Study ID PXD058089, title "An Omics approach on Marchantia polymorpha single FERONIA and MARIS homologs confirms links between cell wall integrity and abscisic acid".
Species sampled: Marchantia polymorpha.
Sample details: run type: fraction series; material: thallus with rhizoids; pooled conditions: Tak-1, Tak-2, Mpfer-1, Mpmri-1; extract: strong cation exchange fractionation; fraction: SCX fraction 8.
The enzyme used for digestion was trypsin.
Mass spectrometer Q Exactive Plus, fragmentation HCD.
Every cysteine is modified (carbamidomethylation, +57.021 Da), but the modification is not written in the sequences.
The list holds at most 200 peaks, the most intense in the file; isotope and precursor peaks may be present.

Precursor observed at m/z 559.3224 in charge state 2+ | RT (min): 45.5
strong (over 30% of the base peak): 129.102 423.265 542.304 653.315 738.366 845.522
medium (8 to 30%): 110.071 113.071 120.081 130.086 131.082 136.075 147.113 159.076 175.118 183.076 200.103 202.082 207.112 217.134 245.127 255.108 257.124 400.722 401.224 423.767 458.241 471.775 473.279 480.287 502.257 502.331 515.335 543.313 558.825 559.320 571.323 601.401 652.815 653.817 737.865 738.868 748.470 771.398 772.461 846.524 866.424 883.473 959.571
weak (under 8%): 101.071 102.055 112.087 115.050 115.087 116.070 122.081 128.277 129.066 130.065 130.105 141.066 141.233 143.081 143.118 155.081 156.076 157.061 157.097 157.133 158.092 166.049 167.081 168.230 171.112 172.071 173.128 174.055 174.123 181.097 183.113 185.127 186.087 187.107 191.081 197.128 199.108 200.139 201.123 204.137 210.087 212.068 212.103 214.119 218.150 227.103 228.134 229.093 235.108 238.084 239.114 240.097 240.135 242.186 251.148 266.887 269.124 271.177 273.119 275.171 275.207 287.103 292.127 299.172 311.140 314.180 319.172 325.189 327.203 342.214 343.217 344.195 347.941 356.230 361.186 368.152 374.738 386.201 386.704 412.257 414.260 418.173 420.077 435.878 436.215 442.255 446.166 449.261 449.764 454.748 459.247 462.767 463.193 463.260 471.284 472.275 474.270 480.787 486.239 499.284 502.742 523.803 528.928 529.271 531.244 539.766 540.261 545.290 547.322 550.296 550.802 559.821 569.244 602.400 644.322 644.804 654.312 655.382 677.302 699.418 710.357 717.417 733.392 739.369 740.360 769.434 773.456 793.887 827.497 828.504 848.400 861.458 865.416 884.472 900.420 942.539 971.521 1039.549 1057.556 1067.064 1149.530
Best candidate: ASNPFVNLKK
Conf.: very high
Modifications: none
Chemical formula: C51H84N14O14
Theoretical neutral mass: 1116.6291 Da
Error: +1.0 ppm
Explained intensity: 38%
Order taken from the database: N7-L8
Interpreted peaks: 120.081 (imm. F), 129.102 (y1-H2O), 130.086 (y1-NH3), 130.105 (y1-H2O 13C), 131.082 (a2), 141.066 (b2-H2O), 147.113 (y1), 159.076 (b2), 245.127 (a3), 255.108 (b3-H2O), 273.119 (b3), 275.207 (y2), 327.203 (internal VNL), 344.195 (internal PFV), 356.230 (internal NLK), 361.186 (internal FVN), 374.738 (y6++), 423.265 (y7++), 423.767 (y7++ 13C), 458.241 (internal NPFV), 459.247 (internal NPFV 13C), 471.775 (y8-NH3++), 472.275 (y8-NH3++ 13C), 474.270 (internal FVNL), 480.287 (y8++), 480.787 (y8++ 13C), 502.331 (y4), 523.803 (y9++), 559.320 (prec++), 559.821 (prec++ 13C), 571.323 (internal PFVNL), 601.401 (y5), 602.400 (y5 13C), 699.418 (internal PFVNLK), 748.470 (y6), 845.522 (y7), 846.524 (y7 13C), 942.539 (y8-NH3), 959.571 (y8), 971.521 (b9)